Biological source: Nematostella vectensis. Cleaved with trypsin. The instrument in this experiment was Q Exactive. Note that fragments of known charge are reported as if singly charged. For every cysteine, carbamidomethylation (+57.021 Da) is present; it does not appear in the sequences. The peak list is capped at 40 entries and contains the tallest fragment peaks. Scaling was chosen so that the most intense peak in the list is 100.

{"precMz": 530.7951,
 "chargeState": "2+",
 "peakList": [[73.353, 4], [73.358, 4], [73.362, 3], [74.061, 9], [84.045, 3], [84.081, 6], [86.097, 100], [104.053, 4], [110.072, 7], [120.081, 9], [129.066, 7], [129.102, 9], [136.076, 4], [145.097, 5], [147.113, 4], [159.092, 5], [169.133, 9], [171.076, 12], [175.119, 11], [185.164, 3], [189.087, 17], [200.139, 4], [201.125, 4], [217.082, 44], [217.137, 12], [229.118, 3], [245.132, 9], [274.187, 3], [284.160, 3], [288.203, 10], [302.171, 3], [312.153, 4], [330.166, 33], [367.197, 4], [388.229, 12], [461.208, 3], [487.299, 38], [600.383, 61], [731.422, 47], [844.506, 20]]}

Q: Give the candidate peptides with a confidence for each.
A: TDLMIVNVR
ID confidence: 99%

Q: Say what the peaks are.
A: 175.119 y1, 274.187 y2, 388.229 y3, 487.299 y4, 600.383 y5, 731.422 y6, 844.506 y7, 217.082 b2, 330.166 b3, 461.208 b4, 312.153 b3-H2O, 74.061 a1, 189.087 a2, 302.171 a3, 201.125 int(DL-CO), 217.137 int(LM-CO), 229.118 int(DL), 245.132 int(LM), 86.097 Imm-L/I, 104.053 Imm-M